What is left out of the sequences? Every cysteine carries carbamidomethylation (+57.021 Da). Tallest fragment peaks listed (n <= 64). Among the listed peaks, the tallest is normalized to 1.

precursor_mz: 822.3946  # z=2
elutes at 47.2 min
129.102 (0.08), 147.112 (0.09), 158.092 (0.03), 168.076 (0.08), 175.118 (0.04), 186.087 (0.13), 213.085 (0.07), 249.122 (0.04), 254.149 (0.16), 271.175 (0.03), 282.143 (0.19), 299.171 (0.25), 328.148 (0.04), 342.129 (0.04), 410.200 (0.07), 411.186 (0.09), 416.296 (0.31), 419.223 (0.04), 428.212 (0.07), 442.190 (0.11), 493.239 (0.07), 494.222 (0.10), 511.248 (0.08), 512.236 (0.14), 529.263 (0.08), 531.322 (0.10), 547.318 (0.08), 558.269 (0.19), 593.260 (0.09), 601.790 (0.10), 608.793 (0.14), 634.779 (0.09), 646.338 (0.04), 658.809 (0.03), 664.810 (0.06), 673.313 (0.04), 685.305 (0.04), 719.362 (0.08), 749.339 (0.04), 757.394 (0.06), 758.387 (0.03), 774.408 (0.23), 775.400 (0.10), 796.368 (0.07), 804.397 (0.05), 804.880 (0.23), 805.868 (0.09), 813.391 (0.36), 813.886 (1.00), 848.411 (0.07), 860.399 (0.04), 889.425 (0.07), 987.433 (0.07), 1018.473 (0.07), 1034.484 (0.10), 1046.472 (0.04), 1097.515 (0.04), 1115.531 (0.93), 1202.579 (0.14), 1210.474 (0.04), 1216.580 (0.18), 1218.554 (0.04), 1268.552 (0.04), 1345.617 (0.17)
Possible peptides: {"QGIETPEDQN(deam)DLRK": "good", "QGIETPEDQ(deam)NDLRK": "speculative"}
Too few site-determining ions to place the modification firmly.
Modifications: deamidation on N10
Molecular formula: C67H110N20O28
Precursor mass error: -3.2 ppm
Intensity explained: 69%
Source protein: Splicing factor 1 (SF1, Q15637)
Precursor neutral mass: 1642.775 Da
Order not fixed by the main ion series: Q1-G2, Q9-N10, L12-R13
Peak identities (first sequence): 813.886 -> p-NH3++ | 1115.531 -> y9 | 813.391 -> p-H2O++ | 416.296 -> y3 | 299.171 -> b3 | 774.408 -> y6 | 282.143 -> b3-NH3 | 558.269 -> y9++ | 1216.580 -> y10 | 1345.617 -> y11 | 512.236 -> b5-NH3 | 608.793 -> y10++ | 186.087 -> b2 | 531.322 -> y4 | 411.186 -> b4-NH3 | 147.112 -> y1 | 529.263 -> b5 | 129.102 -> y1-H2O | 511.248 -> b5-H2O | 168.076 -> b2-H2O | 410.200 -> b4-H2O | 428.212 -> b4 | 1018.473 -> y8 | 889.425 -> y7 | 673.313 -> y11++ | 749.339 -> b13++ | 342.129 -> internal-PED | 328.148 -> internal-ETP | 1210.474 -> b11-H2O | 1097.515 -> y9-H2O | 158.092 -> a2 | 271.175 -> a3

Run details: Sample organism: Homo sapiens. Conditions of this sample: strain: K562; treatment: none (nuclear proteome); extract: nuclear extract, FASP digest; method: label-free, SAX fractionation; fraction: SAX pH 8. The protease used was trypsin. Method used for fragmentation: HCD.